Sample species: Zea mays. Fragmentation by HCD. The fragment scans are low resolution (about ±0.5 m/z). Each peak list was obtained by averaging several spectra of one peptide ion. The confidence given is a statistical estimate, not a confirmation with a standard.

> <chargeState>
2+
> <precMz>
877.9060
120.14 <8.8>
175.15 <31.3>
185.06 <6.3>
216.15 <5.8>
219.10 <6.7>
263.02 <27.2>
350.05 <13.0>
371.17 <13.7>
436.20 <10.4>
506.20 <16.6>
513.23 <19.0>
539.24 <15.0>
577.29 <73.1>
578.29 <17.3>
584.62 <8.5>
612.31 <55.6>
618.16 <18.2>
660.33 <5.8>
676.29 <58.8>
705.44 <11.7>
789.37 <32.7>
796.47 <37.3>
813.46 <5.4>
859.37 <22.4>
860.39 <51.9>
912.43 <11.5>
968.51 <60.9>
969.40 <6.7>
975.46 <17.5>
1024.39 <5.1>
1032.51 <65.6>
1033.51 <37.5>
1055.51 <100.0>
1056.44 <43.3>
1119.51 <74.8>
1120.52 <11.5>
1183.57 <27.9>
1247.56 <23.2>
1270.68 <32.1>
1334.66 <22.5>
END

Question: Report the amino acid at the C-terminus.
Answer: Arginine, i.e. R.

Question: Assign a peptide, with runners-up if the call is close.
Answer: TGDM[Oxidation]SQSGDAIVAALM[Oxidation]R 99%

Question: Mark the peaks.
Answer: 175.15 y1+ | 506.20 y4+ | 577.29 y5+ | 676.29 y6+ | 789.37 y7+ | 860.39 y8+ | 975.46 y9+ | 1032.51 y10+ | 1119.51 y11+ | 1247.56 y12+ | 1334.66 y13+ | 618.16 b6-H2O+ | 578.29 y5+ iso1 | 1033.51 y10+ iso1 | 1120.52 y11+ iso1